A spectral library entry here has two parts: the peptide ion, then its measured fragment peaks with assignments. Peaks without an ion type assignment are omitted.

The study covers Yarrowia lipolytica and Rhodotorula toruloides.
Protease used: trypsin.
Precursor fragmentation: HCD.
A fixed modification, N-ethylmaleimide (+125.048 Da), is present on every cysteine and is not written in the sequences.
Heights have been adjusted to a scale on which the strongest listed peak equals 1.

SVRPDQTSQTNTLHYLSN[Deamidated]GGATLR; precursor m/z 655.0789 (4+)
110.070; 0.10 = immonium H
136.074; 0.11 = immonium Y
159.111; 0.16 = a2
201.121; 0.12 = int LS
215.137; 0.14 = int TL
342.176; 0.12 = b6++
343.205; 0.17 = b3
383.692; 0.24 = b7-H2O++
389.248; 0.17 = y3
392.698; 0.39 = b7++
427.207; 0.38 = b8-H2O++
436.214; 0.13 = b8++
517.307; 0.14 = y5
550.763; 0.14 = b10++
555.283; 0.27 = b5
574.325; 0.37 = y6
650.571; 0.16 = precursor-H2O++++
683.341; 0.48 = b6
689.352; 0.23 = y7
702.354; 0.14 = y13++
759.383; 0.56 = y14++
766.374; 0.12 = b7-H2O
776.382; 0.54 = y8
783.380; 0.11 = b14++
784.388; 0.30 = b7
800.899; 0.15 = y15-H2O++
809.904; 1.00 = y15++
811.064; 0.13 = y22+++
853.417; 0.11 = b8-H2O
865.420; 0.53 = y16-NH3++
871.419; 0.23 = b8
873.932; 0.62 = y16++
889.463; 0.26 = y9
908.450; 0.21 = y17-H2O++
917.450; 0.53 = y17++
921.450; 0.11 = b16++
967.969; 0.21 = y18++
999.471; 0.10 = b9
1052.526; 0.28 = y10
1189.580; 0.22 = y11
P(correct): 0.99